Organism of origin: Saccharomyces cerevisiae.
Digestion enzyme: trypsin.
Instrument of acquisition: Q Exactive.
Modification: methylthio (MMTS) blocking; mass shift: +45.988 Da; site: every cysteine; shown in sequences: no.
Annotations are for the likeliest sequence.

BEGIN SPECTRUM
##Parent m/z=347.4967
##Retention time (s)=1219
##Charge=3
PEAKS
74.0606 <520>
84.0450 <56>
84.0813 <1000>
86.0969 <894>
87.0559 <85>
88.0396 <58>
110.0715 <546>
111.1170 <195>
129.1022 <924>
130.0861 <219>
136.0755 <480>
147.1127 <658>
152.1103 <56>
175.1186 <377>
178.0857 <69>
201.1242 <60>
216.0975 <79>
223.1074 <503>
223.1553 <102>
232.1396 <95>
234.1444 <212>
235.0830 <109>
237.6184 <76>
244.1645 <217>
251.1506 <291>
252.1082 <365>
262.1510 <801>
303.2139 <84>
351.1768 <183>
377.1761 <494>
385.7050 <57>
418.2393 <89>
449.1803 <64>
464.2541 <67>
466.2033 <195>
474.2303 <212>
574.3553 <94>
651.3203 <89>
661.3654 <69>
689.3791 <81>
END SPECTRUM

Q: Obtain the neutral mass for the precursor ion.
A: Neutral mass: 1039.468 Da; formula: (m/z − 1.00728) × 3.

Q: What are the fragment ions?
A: {"175.1186": "y1", "262.1510": "y2", "377.1761": "y3", "474.2303": "y4", "237.6184": "y4++", "252.1082": "b2", "351.1768": "b3", "466.2033": "b4", "235.0830": "b2-NH3", "449.1803": "b4-NH3", "87.0559": "a1", "74.0606": "imm. T", "88.0396": "imm. D", "110.0715": "imm. H"}

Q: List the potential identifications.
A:
#1 NHVDTPDSR (prob. 0.99)

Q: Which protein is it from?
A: Uncharacterized membrane protein YNL320W (YNL320W, P42840), residues 42 to 50.

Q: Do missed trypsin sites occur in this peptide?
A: There are none.